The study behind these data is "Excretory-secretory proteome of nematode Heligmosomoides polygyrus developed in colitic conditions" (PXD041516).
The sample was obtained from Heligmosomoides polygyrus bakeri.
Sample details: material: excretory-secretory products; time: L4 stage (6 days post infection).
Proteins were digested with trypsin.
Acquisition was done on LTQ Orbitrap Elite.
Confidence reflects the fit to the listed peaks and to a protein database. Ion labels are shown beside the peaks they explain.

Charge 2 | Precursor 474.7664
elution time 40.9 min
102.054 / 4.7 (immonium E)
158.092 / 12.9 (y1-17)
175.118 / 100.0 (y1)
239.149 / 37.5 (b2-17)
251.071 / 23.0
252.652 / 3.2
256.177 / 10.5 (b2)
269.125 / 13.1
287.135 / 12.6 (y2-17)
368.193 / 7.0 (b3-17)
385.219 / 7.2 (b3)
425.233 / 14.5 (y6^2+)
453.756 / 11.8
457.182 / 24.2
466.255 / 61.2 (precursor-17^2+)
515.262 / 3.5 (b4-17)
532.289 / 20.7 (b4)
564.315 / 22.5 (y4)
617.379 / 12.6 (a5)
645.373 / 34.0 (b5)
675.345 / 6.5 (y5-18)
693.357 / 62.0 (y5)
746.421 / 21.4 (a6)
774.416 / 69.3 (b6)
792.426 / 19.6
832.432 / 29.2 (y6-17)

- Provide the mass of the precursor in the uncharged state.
  (m/z − 1.00728) × 2 = 947.518 Da.

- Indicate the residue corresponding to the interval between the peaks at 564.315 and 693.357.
  The observed gap, 129.042, agrees with the residue mass of glutamate (E), 129.043.

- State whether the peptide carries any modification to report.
  No modification to report.

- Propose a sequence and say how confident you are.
  1) VREFIER (confidence 99%)